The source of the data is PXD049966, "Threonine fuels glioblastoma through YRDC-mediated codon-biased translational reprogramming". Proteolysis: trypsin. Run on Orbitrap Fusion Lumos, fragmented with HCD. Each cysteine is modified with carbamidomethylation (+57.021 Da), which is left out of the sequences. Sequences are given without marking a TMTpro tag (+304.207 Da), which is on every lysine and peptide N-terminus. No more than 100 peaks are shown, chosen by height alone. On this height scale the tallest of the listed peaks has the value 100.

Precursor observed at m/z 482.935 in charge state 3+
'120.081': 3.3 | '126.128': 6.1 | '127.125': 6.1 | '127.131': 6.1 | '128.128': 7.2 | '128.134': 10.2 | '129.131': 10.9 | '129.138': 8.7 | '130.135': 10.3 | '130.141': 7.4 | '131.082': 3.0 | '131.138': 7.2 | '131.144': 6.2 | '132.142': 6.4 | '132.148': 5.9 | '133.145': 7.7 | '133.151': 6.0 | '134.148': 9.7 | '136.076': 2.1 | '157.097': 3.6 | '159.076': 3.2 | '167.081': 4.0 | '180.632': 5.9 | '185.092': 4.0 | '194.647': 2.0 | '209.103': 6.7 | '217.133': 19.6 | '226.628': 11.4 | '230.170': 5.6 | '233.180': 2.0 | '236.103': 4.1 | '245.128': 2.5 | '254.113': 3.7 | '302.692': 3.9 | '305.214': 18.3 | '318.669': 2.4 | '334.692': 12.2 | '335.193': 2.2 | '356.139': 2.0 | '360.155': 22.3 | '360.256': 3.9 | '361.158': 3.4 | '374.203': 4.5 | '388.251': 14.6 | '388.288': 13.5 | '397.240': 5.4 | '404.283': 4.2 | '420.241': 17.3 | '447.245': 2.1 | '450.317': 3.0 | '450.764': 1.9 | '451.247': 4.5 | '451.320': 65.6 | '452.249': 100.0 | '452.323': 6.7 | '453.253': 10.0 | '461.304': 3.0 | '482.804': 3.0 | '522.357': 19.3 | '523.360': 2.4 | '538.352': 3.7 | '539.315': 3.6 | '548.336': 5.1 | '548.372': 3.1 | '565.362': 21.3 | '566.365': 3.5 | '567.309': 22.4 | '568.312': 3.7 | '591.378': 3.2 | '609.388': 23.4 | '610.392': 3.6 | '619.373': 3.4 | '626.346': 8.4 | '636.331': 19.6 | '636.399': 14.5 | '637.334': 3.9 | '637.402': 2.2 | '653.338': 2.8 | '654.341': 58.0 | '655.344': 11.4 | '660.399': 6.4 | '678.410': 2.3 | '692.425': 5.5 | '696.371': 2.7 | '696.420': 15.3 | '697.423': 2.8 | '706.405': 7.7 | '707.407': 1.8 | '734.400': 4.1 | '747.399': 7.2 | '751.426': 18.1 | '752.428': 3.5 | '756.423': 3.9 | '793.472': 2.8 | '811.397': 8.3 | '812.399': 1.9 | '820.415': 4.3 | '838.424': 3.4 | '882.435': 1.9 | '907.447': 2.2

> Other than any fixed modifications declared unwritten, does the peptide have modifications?
Yes, record oxidation on M1.

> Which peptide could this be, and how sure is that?
M(ox)PFDANK
Match confidence: near certain, 99%

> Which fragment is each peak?
immonium F (120.081); reporter (126.128); reporter (127.125); reporter (127.131); reporter (128.128); reporter (128.134); reporter (129.131); reporter (129.138); reporter (130.135); reporter (130.141); reporter (131.138); reporter (131.144); reporter (132.142); reporter (132.148); reporter (133.145); reporter (133.151); reporter (134.148); tag ion (305.214); int(PFD) (360.155); int(PFD) M+1 (361.158); y1 (451.320); b1 (452.249); y1 M+1 (452.323); b1 M+1 (453.253); y2-NH3 (548.336); y2 (565.362); y2 M+1 (566.365); y3-NH3 (619.373); y3 (636.399); y3 M+1 (637.402); b3 (696.371); y4-NH3 (734.400); b4-CH4SO (747.399); y4 (751.426); y4 M+1 (752.428); b4 (811.397); b4 M+1 (812.399); b5 (882.435)